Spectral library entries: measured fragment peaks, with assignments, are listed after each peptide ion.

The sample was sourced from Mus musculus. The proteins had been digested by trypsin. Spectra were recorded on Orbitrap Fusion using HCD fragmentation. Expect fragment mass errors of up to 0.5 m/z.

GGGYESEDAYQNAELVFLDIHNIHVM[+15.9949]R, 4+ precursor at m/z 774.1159
706.04 : 100 (y11^2); 755.63 : 85 (y12^2); 876.66 : 72 (y14^2); 969.16 : 62 (y16^2); 136.08 : 62 (immonium Y);
812.14 : 56 (y13^2); 1055.69 : 47; 485.88 : 45; 812.99 : 43; 736.61 : 41 (b14^2);
1054.87 : 36; 970.20 : 34; 706.78 : 32; 1024.63 : 32; 880.57 : 31;
912.59 : 30; 844.67 : 28; 877.60 : 27; 576.02 : 27 (y9^2); 916.50 : 27;
1033.65 : 25; 518.39 : 25 (y8^2); 1029.27 : 24 (b10); 924.21 : 23; 1023.62 : 23;
234.14 : 23; 904.58 : 22; 307.23 : 22 (a4); 674.11 : 22; 683.42 : 21;
632.27 : 21 (y10^2); 504.69 : 19; 464.24 : 19 (b5); 184.16 : 16; 672.29 : 16;
697.52 : 16; 283.28 : 16; 1114.91 : 16 (y18^2); 213.24 : 15; 558.36 : 15 (y4);
636.45 : 15 (b12^2); 175.22 : 14 (y1); 185.26 : 14; 436.31 : 14; 186.19 : 12;
201.15 : 12; 187.15 : 12; 1150.49 : 12 (y9); 1139.37 : 12 (b11-18); 461.38 : 11;
215.18 : 11; 243.26 : 11; 587.40 : 11; 505.60 : 11; 486.82 : 11;
1129.76 : 10; 1157.54 : 10 (b11); 462.31 : 10; 1115.70 : 9; 314.31 : 9;
332.15 : 9; 1314.60 : 8; 1236.59 : 8; 377.22 : 8; 312.16 : 8;
315.30 : 8; 1471.56 : 8 (b14); 1472.49 : 7 (b14 13C); 1207.71 : 7 (y20^2); 1297.61 : 7;
1410.77 : 6 (y11); 1216.53 : 6; 1234.58 : 6; 1272.81 : 6; 1315.71 : 5;
1411.72 : 4 (y11 13C); 1347.96 : 3; 1375.68 : 3; 1379.79 : 3; 1308.84 : 3;
1454.54 : 3 (b14-17); 1455.66 : 3 (b14-17 13C); 1509.65 : 2; 1585.63 : 2 (b15 13C); 1584.55 : 2 (b15);
1568.86 : 2; 1567.55 : 1; 1597.95 : 1; 1600.77 : 1
Estimated probability: 0.98